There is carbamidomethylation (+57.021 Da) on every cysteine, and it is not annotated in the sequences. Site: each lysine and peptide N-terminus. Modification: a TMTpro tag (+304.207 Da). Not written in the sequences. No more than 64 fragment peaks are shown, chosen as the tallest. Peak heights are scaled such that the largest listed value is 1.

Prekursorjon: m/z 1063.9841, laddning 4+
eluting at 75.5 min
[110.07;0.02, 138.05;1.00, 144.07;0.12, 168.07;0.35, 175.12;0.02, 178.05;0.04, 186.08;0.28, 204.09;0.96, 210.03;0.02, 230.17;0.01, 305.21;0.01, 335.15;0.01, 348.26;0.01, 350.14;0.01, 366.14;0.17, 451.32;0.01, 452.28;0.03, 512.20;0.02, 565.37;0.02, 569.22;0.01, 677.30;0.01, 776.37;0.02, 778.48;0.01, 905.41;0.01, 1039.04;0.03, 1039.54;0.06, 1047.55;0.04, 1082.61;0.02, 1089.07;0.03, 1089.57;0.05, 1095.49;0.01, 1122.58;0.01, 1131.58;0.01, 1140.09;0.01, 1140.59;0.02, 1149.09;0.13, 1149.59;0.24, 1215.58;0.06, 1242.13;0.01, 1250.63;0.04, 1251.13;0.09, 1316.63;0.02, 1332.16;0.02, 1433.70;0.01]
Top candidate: FLNVTPNVEVNVECR plus an N-glycan near 2159 Da; its composition is open
Confidence in the match: 90%
Assigned peaks: 175.12 -> y1; 335.15 -> y2; 677.30 -> y5; 776.37 -> y6; 905.41 -> y7; 1215.58 -> y10; 1316.63 -> y11; 452.28 -> b1; 565.37 -> b2; 778.48 -> b4; 138.05 -> ox HexNAc fragment; 144.07 -> ox HexNAc fragment; 168.07 -> ox HexNAc-2H2O; 186.08 -> ox HexNAc-H2O; 204.09 -> ox HexNAc; 366.14 -> ox HexHexNAc; 512.20 -> ox HexHexNAcFuc; 1047.55 -> Y0 2+; 1149.09 -> Y1 2+; 1250.63 -> Y2 2+; 305.21 -> intact tag; 1149.59 -> Y1 2+ isotope; 1251.13 -> Y2 2+ isotope

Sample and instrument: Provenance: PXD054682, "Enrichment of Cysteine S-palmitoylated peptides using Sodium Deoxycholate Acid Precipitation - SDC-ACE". The study covers Acyrthosiphon pisum and Mus musculus. The study introduces SDC-ACE, an enrichment method for S-palmitoylated peptides based on their co-precipitation with sodium deoxycholate under acidic conditions. It is applied to mouse brain, to six mouse tissues compared by TMTpro labelling, and to brains of diabetic db/db mice versus wild type. Sample conditions: material: tissue membrane protein fraction (pooled TMT mix of six tissues); tmt channels: kidney, heart, brain, liver, brown adipose tissue, white adipose tissue (2 replicates each), tissue mixture; extract: SDC-ACE enriched de-palmitoylated peptides; method: TMTpro labelling, high pH RP fractionation, Orbitrap Exploris 480, HCD; fraction: high pH fraction 04. Digested with trypsin. Fragmentation used: HCD.